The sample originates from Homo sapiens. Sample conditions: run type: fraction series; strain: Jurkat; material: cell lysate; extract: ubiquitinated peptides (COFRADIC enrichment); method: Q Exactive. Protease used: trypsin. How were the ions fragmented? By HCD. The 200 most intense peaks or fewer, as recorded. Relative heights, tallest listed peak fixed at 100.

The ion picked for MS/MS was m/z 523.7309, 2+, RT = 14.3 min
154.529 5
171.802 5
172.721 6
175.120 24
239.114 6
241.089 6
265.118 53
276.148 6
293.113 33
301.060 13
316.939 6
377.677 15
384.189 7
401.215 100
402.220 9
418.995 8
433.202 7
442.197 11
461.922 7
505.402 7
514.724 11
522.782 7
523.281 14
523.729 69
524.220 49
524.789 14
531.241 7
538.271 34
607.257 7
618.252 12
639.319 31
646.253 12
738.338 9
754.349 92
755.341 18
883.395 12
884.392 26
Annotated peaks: [(175.120, "y(1)+ +R"), (401.215, "y(3)+ +PE"), (538.271, "y(4)+ +H"), (639.319, "y(5)+ +T"), (754.349, "y(6)+ +D"), (377.677, "y(6)++"), (883.395, "y(7)+ +Q[Deamidated]"), (442.197, "y(7)++"), (293.113, "b(2)+ +YQ[Deamidated]"), (646.253, "b(5)+ +DTH"), (384.189, "y(3)-NH3+"), (433.202, "y(7)-H2O++"), (265.118, "a(2)+"), (618.252, "a(5)+"), (514.724, "parent-H2O++"), (523.729, "parent++"), (239.114, "TH internal"), (402.220, "y(3)+ isotope")]
Interpretation: YQ[Deamidated]DTHPER (high)
Modifications: deamidation on Q2 | Elemental formula: C44H63N13O17 | Mass error: +0.7 ppm | Intensity explained: 71% | Cleavages seen: 6 of 7 | Protein's organism: Homo sapiens